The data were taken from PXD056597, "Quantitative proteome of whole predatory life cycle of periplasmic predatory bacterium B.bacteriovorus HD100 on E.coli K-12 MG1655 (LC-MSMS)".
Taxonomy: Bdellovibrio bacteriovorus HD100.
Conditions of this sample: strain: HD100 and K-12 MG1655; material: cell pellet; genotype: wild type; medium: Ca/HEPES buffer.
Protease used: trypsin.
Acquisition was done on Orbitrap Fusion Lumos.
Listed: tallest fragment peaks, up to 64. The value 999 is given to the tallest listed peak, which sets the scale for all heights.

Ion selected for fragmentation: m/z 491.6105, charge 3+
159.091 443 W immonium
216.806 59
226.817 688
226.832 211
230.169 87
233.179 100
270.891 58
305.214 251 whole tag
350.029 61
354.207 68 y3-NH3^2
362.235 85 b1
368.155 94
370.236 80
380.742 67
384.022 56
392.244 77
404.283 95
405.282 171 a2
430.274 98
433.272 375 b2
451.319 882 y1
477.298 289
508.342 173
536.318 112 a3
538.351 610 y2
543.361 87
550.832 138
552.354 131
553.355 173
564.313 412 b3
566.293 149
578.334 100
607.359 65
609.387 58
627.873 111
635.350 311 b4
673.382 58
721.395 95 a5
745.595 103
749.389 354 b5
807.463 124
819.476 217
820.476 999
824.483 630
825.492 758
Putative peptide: [+304.2071]-GAMANWSK[+304.2071]
ID confidence: 0.99
Modified residues: a TMTpro tag on the N-terminus and a TMTpro tag on K8
Chemical formula: C53[13C]14H107N13[15N]4O17S
Backbone bonds with an ion: 7 of 7
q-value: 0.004
Source protein: Putative short-chain dehydrogenase/reductase (Bd0506, Q6MQG2)
Position in protein: 177-184
Precursor neutral mass: 1471.810 Da
Order not fixed by the main ion series: none